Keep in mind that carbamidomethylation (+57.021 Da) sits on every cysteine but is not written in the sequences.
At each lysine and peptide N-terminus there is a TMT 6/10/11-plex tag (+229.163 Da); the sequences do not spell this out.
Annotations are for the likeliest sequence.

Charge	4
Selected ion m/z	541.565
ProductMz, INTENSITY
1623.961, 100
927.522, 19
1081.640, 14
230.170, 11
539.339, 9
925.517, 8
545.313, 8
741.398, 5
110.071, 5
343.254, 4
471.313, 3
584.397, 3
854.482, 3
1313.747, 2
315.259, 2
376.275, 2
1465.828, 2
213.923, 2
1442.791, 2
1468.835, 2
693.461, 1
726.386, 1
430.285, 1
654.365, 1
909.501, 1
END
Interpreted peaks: 110.071 is immonium H | 230.170 is whole tag | 315.259 is a1 | 343.254 is b1 | 376.275 is y1 | 471.313 is b2 | 584.397 is b3 | 741.398 is y4 | 1313.747 is y7 | 1442.791 is y8
Suggested sequence: LQLHESQKDYSK - confident, 98%
PTMs: only the fixed ones | Formula: C88[13C]12H162N21[15N]3O28 | Explained intensity: 19% | From protein: Isoform 2 of Src substrate cortactin (CTTN, Q14247-2) | Protein positions: 256-267 | Protein's organism: Homo sapiens | Measured neutral mass: 2162.231 Da | Order not fixed by the main ion series: S6-K8, D9-S11

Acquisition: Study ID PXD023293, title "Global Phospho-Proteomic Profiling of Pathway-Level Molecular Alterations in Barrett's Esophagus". The sample is from Homo sapiens. Recorded for this sample: material: esophageal biopsy; multiplexed: Barrett's esophagus, paired adjacent normal and non-Barrett's control biopsies. Digestion: trypsin. Measurements were performed with Q Exactive HF-X as the instrument. The software merged each recognised isotope cluster into one peak at charge 1.